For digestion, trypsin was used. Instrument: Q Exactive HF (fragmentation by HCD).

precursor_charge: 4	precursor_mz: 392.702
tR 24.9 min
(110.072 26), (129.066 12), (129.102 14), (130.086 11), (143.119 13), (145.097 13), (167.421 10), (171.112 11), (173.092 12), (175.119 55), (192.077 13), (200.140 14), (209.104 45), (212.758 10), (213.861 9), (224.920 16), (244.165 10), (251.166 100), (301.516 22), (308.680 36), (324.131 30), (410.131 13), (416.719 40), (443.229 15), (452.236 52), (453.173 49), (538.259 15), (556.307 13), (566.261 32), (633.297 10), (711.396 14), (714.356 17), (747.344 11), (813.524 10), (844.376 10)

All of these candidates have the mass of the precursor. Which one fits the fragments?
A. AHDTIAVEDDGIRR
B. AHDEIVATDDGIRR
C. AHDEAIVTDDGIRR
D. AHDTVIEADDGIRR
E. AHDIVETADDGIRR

(B)
Per candidate, the matched b and y ions number 6 for A, 9 for B, 7 for C, 5 for D and 6 for E.

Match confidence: high, 99%
Fragment matches: immonium H (110.072); internal VA-CO (143.119); internal AT-CO (145.097); internal VA (171.112); internal AT (173.092); y1 (175.119); b2 (209.104); y4^2 (251.166); y5^2 (308.680); b3 (324.131); y7^2 (416.719); y8-H2O^2 (443.229); y8^2 (452.236); b4 (453.173); a5 (538.259); b5 (566.261); y6-NH3 (714.356)